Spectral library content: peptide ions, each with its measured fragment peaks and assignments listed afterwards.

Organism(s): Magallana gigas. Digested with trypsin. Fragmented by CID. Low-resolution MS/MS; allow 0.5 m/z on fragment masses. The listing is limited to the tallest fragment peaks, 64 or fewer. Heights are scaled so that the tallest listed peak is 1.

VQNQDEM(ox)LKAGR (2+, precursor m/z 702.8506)
```text
232.22, 0.02;
288.27, 0.02;
303.28, 0.05 (y3);
431.43, 0.03 (y4);
434.60, 0.05;
474.27, 0.01;
523.78, 0.03;
542.64, 0.04;
544.51, 0.02 (y5);
557.37, 0.06 (a5);
572.49, 0.02;
575.44, 0.02;
576.48, 0.01;
578.27, 0.03;
579.45, 0.02;
580.37, 0.02;
585.28, 0.03 (b5);
589.51, 0.18 (y10++);
600.80, 0.02;
612.92, 0.02;
637.98, 0.02;
644.79, 0.06;
645.46, 0.02;
653.66, 0.03;
656.19, 0.01;
658.68, 0.02;
662.10, 0.04;
662.90, 0.02;
664.71, 0.02;
666.42, 0.02;
671.07, 1.00;
677.40, 0.06;
678.48, 0.04;
679.44, 0.01;
684.51, 0.07;
685.54, 0.13;
686.50, 0.04;
688.54, 0.01;
690.91, 0.02;
691.63, 0.02;
693.29, 0.04;
694.18, 0.17 (p-H2O++);
695.03, 0.03;
756.43, 0.02;
776.44, 0.03;
777.44, 0.02;
820.43, 0.08 (y7);
821.45, 0.02 (y7 13C);
867.75, 0.01;
905.52, 0.01;
906.46, 0.02;
935.48, 0.05 (y8);
974.50, 0.02;
979.49, 0.02;
983.52, 0.01;
988.70, 0.02;
1020.52, 0.02;
1021.61, 0.02;
1063.40, 0.01;
1113.64, 0.01;
1173.58, 0.02 (b10);
1177.57, 0.06 (y10);
1178.59, 0.03 (y10 13C);
1237.63, 0.03
```
Confidence in the match: very strong